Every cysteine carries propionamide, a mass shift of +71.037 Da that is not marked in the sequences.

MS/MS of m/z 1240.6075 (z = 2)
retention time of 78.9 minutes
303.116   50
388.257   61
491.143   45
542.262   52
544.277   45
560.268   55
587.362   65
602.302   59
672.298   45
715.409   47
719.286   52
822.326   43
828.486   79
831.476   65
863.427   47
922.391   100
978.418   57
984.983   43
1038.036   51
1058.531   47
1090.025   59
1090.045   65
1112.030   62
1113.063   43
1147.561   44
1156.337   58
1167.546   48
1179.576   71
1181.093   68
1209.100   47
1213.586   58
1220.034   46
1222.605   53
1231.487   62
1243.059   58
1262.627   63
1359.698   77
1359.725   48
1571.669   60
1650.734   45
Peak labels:
388.257,y4
831.476,y8
1359.698,y13
1090.045,y22^2
1147.561,y23^2 +N(deam)
Possible sequences:
1. VSN(deam)GAGTM(ox)SVSLVADENPFAQGALK - 75%
2. something unlisted - 25%

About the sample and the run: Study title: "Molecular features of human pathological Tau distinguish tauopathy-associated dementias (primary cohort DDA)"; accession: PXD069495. The sample was sourced from Homo sapiens. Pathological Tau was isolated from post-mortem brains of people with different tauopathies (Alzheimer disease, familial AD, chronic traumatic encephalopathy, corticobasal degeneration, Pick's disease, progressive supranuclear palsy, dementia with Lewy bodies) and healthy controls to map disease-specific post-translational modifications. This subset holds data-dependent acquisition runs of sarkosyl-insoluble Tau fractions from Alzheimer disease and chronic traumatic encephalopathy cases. Sample details: material: cerebral cortex; clinical group: Alzheimer disease; extract: sarkosyl-insoluble fraction. The sample was digested using trypsin. Analysis was carried out on timsTOF Pro.